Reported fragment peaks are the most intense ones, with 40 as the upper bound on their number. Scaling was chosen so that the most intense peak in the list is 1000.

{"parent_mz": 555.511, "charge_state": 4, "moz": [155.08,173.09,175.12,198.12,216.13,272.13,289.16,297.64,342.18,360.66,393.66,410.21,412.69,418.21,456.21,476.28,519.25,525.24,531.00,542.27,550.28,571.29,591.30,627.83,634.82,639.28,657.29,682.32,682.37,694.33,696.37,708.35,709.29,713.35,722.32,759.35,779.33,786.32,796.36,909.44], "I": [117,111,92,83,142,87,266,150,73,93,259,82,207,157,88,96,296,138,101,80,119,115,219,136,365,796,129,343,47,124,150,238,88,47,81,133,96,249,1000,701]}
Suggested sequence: EAARDNM(ox)FSGSKINYTENR, probability 98%
Modified residues: oxidation on M7 | Monoisotopic mass: 2218.0073 Da | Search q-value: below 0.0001 | Protein: Glucose-6-phosphate isomerase (Gpi, P06745) | Species: Mus musculus
Assignments:
m/z 173.09: a(2)+
m/z 175.12: y(1)+
m/z 198.12: internal SK-H2O
m/z 216.13: internal SK
m/z 272.13: internal RD
m/z 289.16: y(2)+
m/z 393.66: b(7)-H2O++
m/z 410.21: b(4)-H2O+
m/z 418.21: y(3)+
m/z 519.25: y(4)+
m/z 525.24: b(5)-H2O+
m/z 591.30: y(10)++
m/z 634.82: y(11)++
m/z 639.28: b(6)-H2O+
m/z 657.29: b(6)+
m/z 682.32: y(5)+
m/z 708.35: y(12)++
m/z 779.33: y(6)-NH3+
m/z 786.32: b(7)-H2O+
m/z 796.36: y(6)+
m/z 909.44: y(7)+

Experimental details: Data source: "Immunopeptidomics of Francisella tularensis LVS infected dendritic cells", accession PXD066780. Measurement was carried out with no protease digestion. Acquired on Q Exactive.